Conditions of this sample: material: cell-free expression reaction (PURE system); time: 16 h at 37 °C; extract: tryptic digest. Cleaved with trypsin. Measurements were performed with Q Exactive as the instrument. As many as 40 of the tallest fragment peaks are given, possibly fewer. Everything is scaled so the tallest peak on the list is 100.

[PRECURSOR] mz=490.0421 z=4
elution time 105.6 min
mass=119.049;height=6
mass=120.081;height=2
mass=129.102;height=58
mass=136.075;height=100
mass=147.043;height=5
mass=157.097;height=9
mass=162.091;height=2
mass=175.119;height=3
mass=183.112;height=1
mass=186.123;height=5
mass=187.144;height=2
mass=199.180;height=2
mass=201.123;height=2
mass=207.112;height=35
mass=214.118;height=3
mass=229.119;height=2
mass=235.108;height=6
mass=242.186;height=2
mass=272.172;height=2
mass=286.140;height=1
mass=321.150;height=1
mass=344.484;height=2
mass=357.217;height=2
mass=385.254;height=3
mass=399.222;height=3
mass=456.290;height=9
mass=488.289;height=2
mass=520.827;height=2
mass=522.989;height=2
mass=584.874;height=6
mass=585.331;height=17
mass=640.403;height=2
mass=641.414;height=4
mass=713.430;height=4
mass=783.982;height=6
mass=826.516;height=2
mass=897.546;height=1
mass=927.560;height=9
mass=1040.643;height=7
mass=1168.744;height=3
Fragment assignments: 175.119: y1 | 272.172: y2 | 385.254: y3 | 456.290: y4 | 585.331: y5 | 713.430: y6 | 357.217: y6^2 | 826.516: y7 | 927.560: y8 | 1040.643: y9 | 520.827: y9^2 | 1168.744: y10 | 584.874: y10^2 | 641.414: y11^2 | 783.982: y14^2 | 522.989: y14^3 | 897.546: y17^2 | 235.108: b2 | 207.112: a2 | 129.102: GV-CO internal | 157.097: GV internal | 201.123: DI-CO internal | 214.118: GVG internal | 229.119: DI internal | 242.186: IK internal | 286.140: GDI internal | 399.222: GDII internal | 136.075: immonium Y
Candidate peptides:
#1 YAGVGDIIKITIKEAIPR 99%
Intensity explained: 90% | Precursor neutral mass: 1956.139 Da | Order not fixed by the main ion series: G3-V4, G5-I7